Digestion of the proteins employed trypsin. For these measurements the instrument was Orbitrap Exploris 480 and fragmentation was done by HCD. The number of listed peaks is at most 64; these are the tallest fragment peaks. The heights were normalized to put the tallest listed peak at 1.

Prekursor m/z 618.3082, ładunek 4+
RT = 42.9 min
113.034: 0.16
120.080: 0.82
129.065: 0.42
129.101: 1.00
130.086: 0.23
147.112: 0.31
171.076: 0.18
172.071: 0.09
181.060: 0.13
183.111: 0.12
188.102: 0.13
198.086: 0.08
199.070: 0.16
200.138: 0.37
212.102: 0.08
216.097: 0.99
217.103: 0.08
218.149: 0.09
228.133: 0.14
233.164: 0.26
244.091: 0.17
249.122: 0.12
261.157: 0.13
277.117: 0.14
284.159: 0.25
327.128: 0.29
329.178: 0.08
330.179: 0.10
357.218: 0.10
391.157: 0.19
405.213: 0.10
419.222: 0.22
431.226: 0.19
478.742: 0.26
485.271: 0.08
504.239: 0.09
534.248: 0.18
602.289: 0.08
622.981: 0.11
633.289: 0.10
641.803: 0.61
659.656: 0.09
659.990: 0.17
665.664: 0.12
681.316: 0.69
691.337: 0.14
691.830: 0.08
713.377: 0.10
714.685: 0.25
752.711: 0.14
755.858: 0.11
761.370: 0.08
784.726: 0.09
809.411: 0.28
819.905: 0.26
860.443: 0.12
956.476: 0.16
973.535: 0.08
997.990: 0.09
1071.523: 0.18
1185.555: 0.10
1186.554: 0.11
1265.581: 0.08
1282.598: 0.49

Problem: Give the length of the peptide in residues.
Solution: Residue count: 21.

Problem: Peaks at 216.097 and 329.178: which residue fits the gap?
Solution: The distance between the peaks is 113.081, which fits the residue mass of leucine or isoleucine (L/I), 113.084.

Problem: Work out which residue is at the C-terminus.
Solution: Lysine (K).

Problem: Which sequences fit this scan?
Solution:
1. TNLFENIKEVPNDFKFDNSAK (0.99)

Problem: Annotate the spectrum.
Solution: imm(F) = 120.080, y1-H2O = 129.101, y1-NH3 = 130.086, y1 = 147.112, a2 = 188.102, b2-H2O = 198.086, b2-NH3 = 199.070, y2-H2O = 200.138, int PN = 212.102, b2 = 216.097, y2 = 218.149, int NL = 228.133, int LF-CO = 233.164, int EN = 244.091, int FE-CO = 249.122, int LF = 261.157, int FE = 277.117, int PND = 327.128, b3 = 329.178, int FEN = 391.157, y7 2+ = 405.213, y4 = 419.222, y8 2+ = 478.742, int ENIK = 485.271, y13 3+ = 504.239, y5 = 534.248, int PNDFK = 602.289, y11-NH3 2+ = 633.289, y11 2+ = 641.803, y17 3+ = 665.664, y6 = 681.316, y12 2+ = 691.337, y18 3+ = 714.685, y13 2+ = 755.858, y7 = 809.411, y14 2+ = 819.905, y8 = 956.476, y17 2+ = 997.990, y10 = 1185.555, y10 isotope = 1186.554, y11-NH3 = 1265.581, y11 = 1282.598

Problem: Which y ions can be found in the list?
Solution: y1, y2, y4, y5, y6, y7, y8, y10, y11, y12, y13, y14, y17 and y18.